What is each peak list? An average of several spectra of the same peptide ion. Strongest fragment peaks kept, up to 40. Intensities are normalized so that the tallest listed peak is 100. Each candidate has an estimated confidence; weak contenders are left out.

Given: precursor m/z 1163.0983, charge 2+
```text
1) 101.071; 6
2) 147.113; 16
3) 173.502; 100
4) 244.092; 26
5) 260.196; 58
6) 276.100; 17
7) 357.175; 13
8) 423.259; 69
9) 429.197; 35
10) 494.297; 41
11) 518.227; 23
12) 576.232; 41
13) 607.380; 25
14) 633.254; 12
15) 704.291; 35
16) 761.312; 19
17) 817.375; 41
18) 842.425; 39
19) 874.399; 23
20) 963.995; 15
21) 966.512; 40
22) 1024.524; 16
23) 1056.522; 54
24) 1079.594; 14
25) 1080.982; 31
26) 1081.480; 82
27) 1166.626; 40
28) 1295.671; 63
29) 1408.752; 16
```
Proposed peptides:
1) TKADLEMQIESLTEELAYLK | confident
PTMs: none
Chemical formula: C102H169N23O36S
Theoretical neutral mass: 2324.1821 Da
Share of listed intensity explained: 42%
Backbone bonds with an ion: 10 of 19
Species: Homo sapiens
Order taken from the database: T1-Q8, T13-E15
Peak assignments:
101.071  imm. Q
147.113  y1+
260.196  y2+
423.259  y3+
429.197  int(ADLE)
494.297  y4+
607.380  y5+
966.512  y8+
1079.594  y9+
1166.626  y10+
1295.671  y11+
1408.752  y12+

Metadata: Origin (species): Homo sapiens. Spectra were acquired by HCD fragmentation.